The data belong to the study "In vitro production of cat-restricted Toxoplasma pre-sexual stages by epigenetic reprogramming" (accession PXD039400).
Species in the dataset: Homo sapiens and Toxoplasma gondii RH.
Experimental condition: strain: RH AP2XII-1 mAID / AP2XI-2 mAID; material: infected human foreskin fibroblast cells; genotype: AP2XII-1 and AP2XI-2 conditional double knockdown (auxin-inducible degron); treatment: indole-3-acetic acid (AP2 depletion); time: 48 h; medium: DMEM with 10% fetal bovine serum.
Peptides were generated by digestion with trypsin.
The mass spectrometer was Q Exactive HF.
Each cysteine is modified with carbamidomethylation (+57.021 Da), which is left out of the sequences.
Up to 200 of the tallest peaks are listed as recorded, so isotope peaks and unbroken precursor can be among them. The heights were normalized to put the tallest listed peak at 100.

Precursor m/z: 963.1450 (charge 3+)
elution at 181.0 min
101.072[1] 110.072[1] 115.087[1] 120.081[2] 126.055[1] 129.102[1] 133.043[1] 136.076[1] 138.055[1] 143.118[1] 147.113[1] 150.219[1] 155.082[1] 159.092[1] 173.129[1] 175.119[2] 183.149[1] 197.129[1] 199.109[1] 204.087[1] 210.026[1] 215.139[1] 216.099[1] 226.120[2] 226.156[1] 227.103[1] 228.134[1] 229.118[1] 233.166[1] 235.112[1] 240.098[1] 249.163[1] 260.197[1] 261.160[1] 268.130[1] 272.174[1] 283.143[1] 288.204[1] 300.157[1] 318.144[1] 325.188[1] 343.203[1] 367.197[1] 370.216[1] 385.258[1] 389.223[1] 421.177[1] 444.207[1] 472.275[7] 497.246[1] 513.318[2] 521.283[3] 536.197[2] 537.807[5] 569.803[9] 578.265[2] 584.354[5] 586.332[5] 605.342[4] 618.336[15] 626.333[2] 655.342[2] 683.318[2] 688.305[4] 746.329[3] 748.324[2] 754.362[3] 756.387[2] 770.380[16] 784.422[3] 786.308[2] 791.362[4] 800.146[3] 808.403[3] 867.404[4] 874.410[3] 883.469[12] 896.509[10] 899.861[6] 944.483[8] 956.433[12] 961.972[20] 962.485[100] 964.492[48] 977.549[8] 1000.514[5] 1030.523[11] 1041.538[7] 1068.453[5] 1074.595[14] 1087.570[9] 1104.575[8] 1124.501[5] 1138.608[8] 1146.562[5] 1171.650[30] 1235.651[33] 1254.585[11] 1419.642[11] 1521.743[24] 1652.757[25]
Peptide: RAAAVADDIFGSEDFSPPPM[+15.9949]NVAGAPLR
Probability: 99%
Next best: none
Elemental formula: C126H195N35O41S; Calculated mass: 2886.3970 Da; Precursor mass error: +5.6 ppm; Bond coverage: 15 of 27; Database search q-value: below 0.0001; Protein: Rhoptry neck protein RON5 (TGVEG_311470, A0A125YSX9); Species: Toxoplasma gondii; Stretches of unproven order: R1-A4, V5-D7, S12-S16, M20-V22, G24-A25
Peak annotations: 120.081: Imm-F, 175.119: y1+, 226.120: internal-GAP, 228.134: internal-VAG, 229.118: internal-DI, 233.166: internal-IF-CO, 261.160: internal-IF, 288.204: y2+, 370.216: b4+, 385.258: y3+, 513.318: y5+, 521.283: y10++, 537.807: y11-CH4SO++, 569.803: y11++, 584.354: y6+, 586.332: y12-CH4SO++, 618.336: y12++, 655.342: b7+, 770.380: b8+, 883.469: b9+, 944.483: y9+, 977.549: y10-CH4SO+, 1030.523: b10+, 1041.538: y10+, 1087.570: b11+, 1138.608: y11+, 1235.651: y12+, 1652.757: b16+